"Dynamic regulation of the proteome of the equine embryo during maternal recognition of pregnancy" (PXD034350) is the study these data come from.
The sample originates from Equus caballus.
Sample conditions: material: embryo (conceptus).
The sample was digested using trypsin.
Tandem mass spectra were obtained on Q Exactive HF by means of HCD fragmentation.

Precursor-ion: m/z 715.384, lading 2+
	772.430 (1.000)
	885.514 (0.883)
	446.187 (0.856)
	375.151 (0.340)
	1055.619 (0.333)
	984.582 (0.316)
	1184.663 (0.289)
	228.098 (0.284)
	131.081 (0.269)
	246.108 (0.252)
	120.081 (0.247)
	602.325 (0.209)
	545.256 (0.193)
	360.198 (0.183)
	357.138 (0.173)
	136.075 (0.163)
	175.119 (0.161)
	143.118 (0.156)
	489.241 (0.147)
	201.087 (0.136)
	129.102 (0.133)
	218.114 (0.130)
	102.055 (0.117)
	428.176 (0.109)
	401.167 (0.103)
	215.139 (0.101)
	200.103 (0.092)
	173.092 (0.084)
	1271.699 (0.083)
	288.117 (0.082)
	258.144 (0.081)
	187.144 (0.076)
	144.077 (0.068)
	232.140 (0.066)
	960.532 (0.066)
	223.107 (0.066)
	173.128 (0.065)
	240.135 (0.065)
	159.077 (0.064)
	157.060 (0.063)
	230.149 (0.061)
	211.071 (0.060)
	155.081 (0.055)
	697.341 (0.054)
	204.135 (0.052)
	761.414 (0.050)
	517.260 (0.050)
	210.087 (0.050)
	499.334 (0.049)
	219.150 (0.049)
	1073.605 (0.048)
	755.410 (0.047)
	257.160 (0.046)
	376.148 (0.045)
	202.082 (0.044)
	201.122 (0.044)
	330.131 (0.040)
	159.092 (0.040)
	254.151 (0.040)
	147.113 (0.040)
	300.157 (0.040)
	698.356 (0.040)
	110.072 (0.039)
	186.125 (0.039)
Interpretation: (+57.02)-TSEAVLGLLEQGR (prob. 0.85); something else (prob. 0.15)
Modifications: carbamidomethylation on the N-terminus
Monoisotopic mass: 1428.7573 Da
Cleavages seen: 11 of 12
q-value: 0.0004
Protein: Fatty acid synthase (FASN, F7DDN1)
Residues: 508-520
Species: Equus caballus
Precursor neutral mass: 1428.753 Da
What each peak is: E immonium = 102.055 | a1 = 131.081 | b1 = 159.077 | internal-EA-CO = 173.092 | y1 = 175.119 | internal-EA = 201.087 | a2 = 218.114 | b2-H2O = 228.098 | y2 = 232.140 | b2 = 246.108 | internal-SEA = 288.117 | internal-EAV = 300.157 | b3-H2O = 357.138 | y3 = 360.198 | b3 = 375.151 | b4-H2O = 428.176 | b4 = 446.187 | y4 = 489.241 | a5 = 517.260 | b5 = 545.256 | y5 = 602.325 | y7-NH3 = 755.410 | y7 = 772.430 | y8 = 885.514 | y9 = 984.582 | y10 = 1055.619 | y11 = 1184.663 | y12 = 1271.699